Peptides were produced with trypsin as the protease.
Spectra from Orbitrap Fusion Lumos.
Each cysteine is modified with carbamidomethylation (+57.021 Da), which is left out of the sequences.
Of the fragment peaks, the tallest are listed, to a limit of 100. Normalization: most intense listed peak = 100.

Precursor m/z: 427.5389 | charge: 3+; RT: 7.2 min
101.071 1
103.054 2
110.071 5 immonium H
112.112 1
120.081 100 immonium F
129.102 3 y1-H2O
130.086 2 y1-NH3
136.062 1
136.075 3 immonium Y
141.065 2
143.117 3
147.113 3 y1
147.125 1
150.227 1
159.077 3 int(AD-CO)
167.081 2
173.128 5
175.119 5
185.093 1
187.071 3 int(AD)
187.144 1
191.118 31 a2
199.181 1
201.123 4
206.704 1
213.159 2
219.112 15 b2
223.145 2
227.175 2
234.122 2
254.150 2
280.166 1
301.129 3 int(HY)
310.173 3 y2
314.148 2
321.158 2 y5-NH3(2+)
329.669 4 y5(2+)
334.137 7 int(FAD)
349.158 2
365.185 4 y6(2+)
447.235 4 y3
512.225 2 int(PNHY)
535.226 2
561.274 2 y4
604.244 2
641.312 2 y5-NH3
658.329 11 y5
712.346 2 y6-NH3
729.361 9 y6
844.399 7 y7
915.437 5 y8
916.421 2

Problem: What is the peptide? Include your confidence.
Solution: FAFADAPNHYK
Reliability: near certain, 99%
Not ruled out: none

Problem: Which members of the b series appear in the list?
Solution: b2.

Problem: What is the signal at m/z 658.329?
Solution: The ion observed at m/z 658.329 is y5. It represents the last 5 residues (PNHYK), charge 1+.

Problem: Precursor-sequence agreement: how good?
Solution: Using the theoretical m/z of 427.5401, one obtains an error of -2.9 ppm.